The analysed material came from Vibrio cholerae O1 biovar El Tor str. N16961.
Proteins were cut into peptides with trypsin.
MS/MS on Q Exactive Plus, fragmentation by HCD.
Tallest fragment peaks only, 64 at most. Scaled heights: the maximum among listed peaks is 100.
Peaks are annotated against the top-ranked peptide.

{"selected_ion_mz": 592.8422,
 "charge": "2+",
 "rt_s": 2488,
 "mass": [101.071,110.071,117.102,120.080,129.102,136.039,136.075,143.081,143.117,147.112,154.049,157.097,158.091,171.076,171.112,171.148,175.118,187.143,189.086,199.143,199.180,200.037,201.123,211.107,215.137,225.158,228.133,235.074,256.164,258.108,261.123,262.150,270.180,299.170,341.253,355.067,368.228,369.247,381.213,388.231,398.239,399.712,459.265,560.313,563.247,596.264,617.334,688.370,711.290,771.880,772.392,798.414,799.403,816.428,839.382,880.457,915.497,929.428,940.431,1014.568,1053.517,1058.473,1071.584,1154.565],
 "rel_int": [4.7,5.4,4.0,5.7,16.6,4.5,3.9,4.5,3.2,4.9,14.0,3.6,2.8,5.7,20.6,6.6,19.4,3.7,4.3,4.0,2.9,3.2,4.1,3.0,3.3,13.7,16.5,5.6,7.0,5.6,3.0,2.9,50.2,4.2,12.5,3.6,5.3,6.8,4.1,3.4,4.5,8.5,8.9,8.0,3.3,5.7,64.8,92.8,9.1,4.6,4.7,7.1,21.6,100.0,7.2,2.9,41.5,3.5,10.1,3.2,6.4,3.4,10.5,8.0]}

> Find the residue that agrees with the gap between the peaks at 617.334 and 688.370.
They sit 71.036 apart, and that matches alanine (A) (residue mass 71.037).

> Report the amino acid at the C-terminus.
Arginine (R).

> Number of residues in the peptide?
12 residues in total.

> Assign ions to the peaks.
175.118 y1 +R; 388.231 y3 +NV; 459.265 y4 +A; 560.313 y5 +T; 617.334 y6 +G; 688.370 y7 +A; 816.428 y8 +Q; 915.497 y9 +V; 1014.568 y10 +V; 1071.584 y11 +G; 171.112 b2 +IG; 270.180 b3 +V; 369.247 b4 +V; 158.091 y1-NH3; 798.414 y8-H2O; 799.403 y8-NH3; 399.712 y8-H2O++; 143.117 a2; 341.253 a4; 129.102 GV-CO internal; 157.097 GV internal; 171.148 VV-CO internal; 199.143 VV internal; 228.133 VQ internal; 256.164 GVV internal; 299.170 VQA internal; 398.239 VVQA internal; 101.071 immonium Q

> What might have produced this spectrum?
IGVVQAGTANVR (secure)

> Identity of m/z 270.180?
You are looking at b3 at m/z 270.180, which corresponds to the first 3 residues (IGV), charge 1+.

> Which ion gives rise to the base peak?
m/z 816.428 is due to y8, that is, the last 8 residues (QAGTANVR), charge 1+.

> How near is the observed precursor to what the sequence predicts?
The deviation from the calculated m/z of 592.8409 is +2.1 ppm.